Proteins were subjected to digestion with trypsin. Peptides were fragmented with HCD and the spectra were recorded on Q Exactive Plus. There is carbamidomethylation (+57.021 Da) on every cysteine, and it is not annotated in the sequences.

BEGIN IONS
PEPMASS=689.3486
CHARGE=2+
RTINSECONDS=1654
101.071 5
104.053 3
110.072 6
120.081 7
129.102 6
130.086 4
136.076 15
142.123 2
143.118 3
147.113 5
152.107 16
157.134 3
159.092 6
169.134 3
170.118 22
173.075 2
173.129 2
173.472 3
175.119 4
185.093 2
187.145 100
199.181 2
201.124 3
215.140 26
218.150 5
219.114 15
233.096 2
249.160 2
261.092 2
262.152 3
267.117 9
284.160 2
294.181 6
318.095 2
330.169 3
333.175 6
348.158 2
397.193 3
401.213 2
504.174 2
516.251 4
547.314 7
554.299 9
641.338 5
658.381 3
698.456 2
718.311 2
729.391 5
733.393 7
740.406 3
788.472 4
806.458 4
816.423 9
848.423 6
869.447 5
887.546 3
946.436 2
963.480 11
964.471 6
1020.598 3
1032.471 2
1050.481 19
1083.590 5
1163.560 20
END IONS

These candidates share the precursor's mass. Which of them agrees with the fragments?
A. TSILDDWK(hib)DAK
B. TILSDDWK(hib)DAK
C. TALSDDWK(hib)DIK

Answer: B
The b and y ion matches total 6 for A, 9 for B and 1 for C.

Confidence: high, 90%
Peak labels:
129.102,y1-18
130.086,y1-17
147.113,y1
159.092,imm W
187.145,a2
201.124,y2-17
215.140,b2
218.150,y2
318.095,int(SDD)
330.169,int(K(hib)D)
333.175,y3
504.174,int(SDDW)
516.251,int(DWK(hib))
547.314,y4
733.393,y5
848.423,y6
1032.471,y8-18
1050.481,y8
1163.560,y9